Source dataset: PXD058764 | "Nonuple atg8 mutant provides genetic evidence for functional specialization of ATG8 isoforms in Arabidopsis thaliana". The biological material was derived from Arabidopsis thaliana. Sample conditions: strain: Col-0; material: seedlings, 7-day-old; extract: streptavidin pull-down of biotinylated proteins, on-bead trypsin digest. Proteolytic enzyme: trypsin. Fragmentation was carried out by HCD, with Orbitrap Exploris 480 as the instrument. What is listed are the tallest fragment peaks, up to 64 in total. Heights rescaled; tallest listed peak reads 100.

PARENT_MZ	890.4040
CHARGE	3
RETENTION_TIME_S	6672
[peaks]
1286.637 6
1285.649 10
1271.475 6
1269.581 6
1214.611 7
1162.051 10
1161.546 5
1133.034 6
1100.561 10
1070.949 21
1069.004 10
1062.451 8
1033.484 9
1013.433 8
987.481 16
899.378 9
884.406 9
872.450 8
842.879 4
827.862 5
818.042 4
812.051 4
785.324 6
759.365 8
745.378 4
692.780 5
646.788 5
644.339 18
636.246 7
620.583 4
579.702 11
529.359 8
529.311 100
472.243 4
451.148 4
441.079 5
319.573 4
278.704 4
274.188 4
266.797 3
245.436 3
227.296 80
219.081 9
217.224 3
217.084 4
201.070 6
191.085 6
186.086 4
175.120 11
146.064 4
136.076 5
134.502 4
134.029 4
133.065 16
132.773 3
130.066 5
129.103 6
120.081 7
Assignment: MSEGQAMQAGELIANLDLDDPSAVR with a potassium ion in place of a proton (+37.956 Da) (unlocalised)
Posterior probability: 90%
Precursor neutral mass: 2668.190 Da
What each peak is: y1 175.120; int(GQ) 186.086; a2 191.085; b2-H2O 201.070; int(SE) 217.084; b2 219.081; y2 274.188; y5 529.311; y6 644.339; y7 759.365; y8 872.450; parent-H2O³⁺ 884.406; y9 987.481; y19²⁺ 1033.484; y20²⁺ 1069.004; y10 1100.561; y21²⁺ 1133.034; y22²⁺ 1161.546; y22²⁺ 13C 1162.051; y11 1214.611; y24²⁺ 1269.581; b12 1271.475; y12 1285.649